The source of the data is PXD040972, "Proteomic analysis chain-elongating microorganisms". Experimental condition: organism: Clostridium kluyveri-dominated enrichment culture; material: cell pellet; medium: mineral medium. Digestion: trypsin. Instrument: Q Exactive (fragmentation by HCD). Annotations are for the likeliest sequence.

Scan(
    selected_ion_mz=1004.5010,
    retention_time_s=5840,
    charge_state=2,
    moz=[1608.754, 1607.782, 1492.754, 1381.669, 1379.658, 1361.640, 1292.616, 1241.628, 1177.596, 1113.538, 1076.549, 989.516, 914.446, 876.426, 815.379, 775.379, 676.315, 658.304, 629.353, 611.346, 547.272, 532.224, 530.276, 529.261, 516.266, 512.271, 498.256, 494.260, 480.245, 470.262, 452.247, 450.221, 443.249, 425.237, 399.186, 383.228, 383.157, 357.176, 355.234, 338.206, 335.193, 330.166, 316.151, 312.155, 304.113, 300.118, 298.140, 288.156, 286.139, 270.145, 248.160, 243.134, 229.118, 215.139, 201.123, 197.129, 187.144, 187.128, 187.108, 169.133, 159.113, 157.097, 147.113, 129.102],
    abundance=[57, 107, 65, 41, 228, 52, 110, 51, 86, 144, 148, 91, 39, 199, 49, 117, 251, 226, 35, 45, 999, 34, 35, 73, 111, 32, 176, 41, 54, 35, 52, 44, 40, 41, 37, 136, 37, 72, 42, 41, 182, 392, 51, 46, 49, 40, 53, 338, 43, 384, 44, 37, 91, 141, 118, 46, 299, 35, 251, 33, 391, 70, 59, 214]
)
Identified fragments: no ion series assigned
Plausible peptides: no reliable match
Observed mass: 2006.987 Da